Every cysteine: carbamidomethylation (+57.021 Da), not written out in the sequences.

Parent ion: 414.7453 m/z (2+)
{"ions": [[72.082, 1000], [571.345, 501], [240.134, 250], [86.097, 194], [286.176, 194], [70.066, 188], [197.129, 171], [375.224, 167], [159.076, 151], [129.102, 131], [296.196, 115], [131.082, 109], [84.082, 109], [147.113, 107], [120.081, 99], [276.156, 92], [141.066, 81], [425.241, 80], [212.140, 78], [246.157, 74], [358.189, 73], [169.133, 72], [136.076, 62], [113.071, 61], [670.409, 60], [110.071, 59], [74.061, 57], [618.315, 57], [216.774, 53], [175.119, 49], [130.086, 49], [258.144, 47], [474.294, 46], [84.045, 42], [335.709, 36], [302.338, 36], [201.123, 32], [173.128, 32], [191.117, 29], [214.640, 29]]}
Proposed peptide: GTVPVVEK
Est. probability: 99%
Chemical formula: C37H65N9O12; Theoretical neutral mass: 827.4753 Da; Error: +0.9 ppm; Backbone bonds with an ion: 6 of 7
Marked peaks: 147.113: y1; 276.156: y2; 375.224: y3; 474.294: y4; 571.345: y5; 286.176: y5++; 670.409: y6; 335.709: y6++; 159.076: b2; 258.144: b3; 129.102: y1-H2O; 130.086: y1-NH3; 141.066: b2-H2O; 240.134: b3-H2O; 131.082: a2; 169.133: int. VP-CO; 173.128: int. TV-CO; 197.129: int. VP; 201.123: int. TV; 296.196: int. VPV; 425.241: int. PVVE; 70.066: imm. P; 72.082: imm. V; 74.061: imm. T; 84.045: imm. E-H2O; 84.082: imm. K-NH3

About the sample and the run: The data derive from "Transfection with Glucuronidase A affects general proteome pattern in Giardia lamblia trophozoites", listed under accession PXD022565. Sample: Giardia duodenalis assemblage B. Experimental condition: strain: WBC6; material: trophozoites; genotype: wild type (untransfected); medium: modified TYI-S-33. The digest was prepared with trypsin. Instrument used: Q Exactive HF. Fragmentation used: HCD.